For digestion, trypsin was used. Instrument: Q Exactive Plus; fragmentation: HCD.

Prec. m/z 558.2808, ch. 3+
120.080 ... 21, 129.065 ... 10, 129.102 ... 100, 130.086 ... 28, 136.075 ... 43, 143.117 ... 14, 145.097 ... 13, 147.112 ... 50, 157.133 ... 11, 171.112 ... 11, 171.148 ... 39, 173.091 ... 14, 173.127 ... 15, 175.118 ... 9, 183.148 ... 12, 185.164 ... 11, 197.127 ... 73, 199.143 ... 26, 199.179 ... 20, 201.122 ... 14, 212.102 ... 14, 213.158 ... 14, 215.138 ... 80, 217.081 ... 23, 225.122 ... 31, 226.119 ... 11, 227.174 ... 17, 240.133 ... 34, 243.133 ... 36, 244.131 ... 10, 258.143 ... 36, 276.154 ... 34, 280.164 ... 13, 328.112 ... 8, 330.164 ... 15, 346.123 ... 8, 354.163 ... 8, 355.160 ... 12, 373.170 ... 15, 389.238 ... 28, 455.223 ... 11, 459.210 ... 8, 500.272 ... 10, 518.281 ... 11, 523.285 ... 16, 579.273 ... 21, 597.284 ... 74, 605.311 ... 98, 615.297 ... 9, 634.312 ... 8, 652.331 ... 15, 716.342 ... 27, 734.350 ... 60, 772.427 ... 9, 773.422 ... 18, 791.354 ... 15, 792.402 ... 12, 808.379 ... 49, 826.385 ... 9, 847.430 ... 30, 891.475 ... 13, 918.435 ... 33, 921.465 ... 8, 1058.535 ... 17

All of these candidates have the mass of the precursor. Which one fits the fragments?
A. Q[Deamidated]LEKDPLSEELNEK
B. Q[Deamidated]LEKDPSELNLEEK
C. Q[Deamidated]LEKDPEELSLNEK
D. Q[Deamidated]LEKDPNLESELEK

Best fit: D

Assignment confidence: 0.95
Assignments: y(1)-H2O 129.10, y(1)-NH3 130.09, y(1) 147.11, PN internal 212.10, a(2) 215.14, ES internal 217.08, b(2)-H2O 225.12, b(2) 243.13, y(2)-H2O 258.14, y(2) 276.15, ESE-H2O internal 328.11, LES internal 330.16, ESE internal 346.12, b(3)-H2O 354.16, EKD-H2O internal 355.16, EKD internal 373.17, y(3) 389.24, KDPN internal 455.22, b(4) 500.27, y(4) 518.28, b(5)-H2O 597.28, y(5) 605.31, b(5) 615.30, y(6)-H2O 716.34, y(6) 734.35, b(7)-H2O 808.38, b(7) 826.39, y(7) 847.43, b(8)-H2O 921.47, y(9) 1058.54